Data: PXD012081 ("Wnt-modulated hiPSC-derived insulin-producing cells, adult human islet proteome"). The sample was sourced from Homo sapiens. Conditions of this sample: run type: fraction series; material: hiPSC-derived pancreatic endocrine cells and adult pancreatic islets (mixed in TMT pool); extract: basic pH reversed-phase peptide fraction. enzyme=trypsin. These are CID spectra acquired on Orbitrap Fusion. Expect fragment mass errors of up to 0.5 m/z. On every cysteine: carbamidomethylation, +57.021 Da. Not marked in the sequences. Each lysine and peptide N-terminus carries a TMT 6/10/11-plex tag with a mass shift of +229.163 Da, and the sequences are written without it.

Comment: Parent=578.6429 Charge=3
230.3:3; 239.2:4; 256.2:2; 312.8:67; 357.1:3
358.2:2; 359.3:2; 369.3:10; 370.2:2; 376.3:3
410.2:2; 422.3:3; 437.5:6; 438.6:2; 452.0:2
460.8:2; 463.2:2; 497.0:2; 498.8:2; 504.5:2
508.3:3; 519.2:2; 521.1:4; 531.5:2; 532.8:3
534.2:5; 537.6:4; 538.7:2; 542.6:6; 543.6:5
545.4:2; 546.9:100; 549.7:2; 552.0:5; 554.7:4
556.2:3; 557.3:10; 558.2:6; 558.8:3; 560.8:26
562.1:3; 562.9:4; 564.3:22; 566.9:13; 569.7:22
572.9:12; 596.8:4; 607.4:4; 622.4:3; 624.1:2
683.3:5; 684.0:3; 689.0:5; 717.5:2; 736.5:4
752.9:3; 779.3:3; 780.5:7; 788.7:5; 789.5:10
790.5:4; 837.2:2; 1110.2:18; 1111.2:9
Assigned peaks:
369.3,y3
312.8,y5++
521.1,b2
622.4,b3
837.2,b5
1110.2,b8
683.3,b10++
780.5,b12++
546.9,b8-H2O++
572.9,p-H2O+++
370.2,y3 isotope
1111.2,b8 isotope
Peptide matches:
1) QYTNTTGDVRPPR (99%)
Mods: only the fixed ones
Chemical formula: C71[13C]4H121N22[15N]O24
Precursor error: +0.5 ppm
Bonds covered: 6 of 12
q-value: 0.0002
Precursor neutral mass: 1732.907 Da
Residues whose order the peaks leave open: Q1-Y2, N4-T5, T6-D8, V9-R10